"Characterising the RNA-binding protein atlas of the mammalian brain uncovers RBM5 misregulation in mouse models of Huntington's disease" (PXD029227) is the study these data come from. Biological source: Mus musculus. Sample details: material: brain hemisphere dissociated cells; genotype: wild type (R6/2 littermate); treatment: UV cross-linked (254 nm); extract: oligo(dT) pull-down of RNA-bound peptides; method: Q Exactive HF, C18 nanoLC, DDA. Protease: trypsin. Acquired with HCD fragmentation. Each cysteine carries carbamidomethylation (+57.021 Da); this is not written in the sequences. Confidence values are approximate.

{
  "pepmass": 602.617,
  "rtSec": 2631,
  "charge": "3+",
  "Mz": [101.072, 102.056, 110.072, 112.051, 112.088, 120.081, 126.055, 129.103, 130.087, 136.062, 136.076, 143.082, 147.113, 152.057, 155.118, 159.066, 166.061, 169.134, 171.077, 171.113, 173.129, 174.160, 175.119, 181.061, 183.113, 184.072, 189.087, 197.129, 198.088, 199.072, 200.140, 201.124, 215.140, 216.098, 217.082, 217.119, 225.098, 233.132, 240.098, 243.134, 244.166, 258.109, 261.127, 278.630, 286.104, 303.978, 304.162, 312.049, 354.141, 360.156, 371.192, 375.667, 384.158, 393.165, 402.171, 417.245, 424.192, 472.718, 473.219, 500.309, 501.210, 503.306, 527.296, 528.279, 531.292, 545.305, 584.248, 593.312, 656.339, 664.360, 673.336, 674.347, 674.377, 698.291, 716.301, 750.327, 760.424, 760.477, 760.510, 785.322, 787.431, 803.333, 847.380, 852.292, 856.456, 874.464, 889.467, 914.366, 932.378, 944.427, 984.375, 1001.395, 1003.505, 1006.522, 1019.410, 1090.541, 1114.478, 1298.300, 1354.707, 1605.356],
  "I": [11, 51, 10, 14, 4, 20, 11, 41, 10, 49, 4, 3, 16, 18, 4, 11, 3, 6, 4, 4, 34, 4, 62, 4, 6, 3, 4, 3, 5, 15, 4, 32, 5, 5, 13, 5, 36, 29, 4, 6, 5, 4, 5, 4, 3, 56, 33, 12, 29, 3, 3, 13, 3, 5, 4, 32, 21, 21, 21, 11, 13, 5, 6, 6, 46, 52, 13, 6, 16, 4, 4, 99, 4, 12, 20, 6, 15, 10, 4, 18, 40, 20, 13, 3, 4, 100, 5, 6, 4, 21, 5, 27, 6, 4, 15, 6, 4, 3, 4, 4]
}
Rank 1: SHEFTNSESLEQLER (confidence 99%)
Modified residues: none | Molecular formula: C75H116N22O30 | Explained intensity: 61% | Source protein: Protein mono-ADP-ribosyltransferase PARP12 (Parp12, Q8BZ20) | Protein's organism: Mus musculus
Ion assignments:
* 175.119 = y1 +R
* 304.162 = y2 +E
* 417.245 = y3 +L
* 545.305 = y4 +Q
* 674.347 = y5 +E
* 787.431 = y6 +L
* 874.464 = y7 +S
* 1003.505 = y8 +E
* 1090.541 = y9 +S
* 225.098 = b2 +SH
* 354.141 = b3 +E
* 501.210 = b4 +F
* 716.301 = b6 +TN
* 803.333 = b7 +S
* 402.171 = b7(2+)
* 932.378 = b8 +E
* 1019.410 = b9 +S
* 527.296 = y4-H2O
* 528.279 = y4-NH3
* 656.339 = y5-H2O
* 856.456 = y7-H2O
* 584.248 = b5-H2O
* 698.291 = b6-H2O
* 785.322 = b7-H2O
* 393.165 = b7-H2O(2+)
* 914.366 = b8-H2O
* 1001.395 = b9-H2O
* 1114.478 = b10-H2O
* 173.129 = internal-SL-CO
* 183.113 = internal-SL-H2O
* 189.087 = internal-SE-CO
* 198.088 = internal-TN-H2O
* 199.072 = internal-SE-H2O
* 201.124 = internal-SL
* 215.140 = internal-LE-CO
* 216.098 = internal-TN
* 217.082 = internal-SE
* 240.098 = internal-EQ-H2O
* 243.134 = internal-LE
* 258.109 = internal-EQ
* 371.192 = internal-LEQ
* 101.072 = imm(Q)
* 102.056 = imm(E)
* 110.072 = imm(H)
* 112.088 = imm(R-NH3)
* 120.081 = imm(F)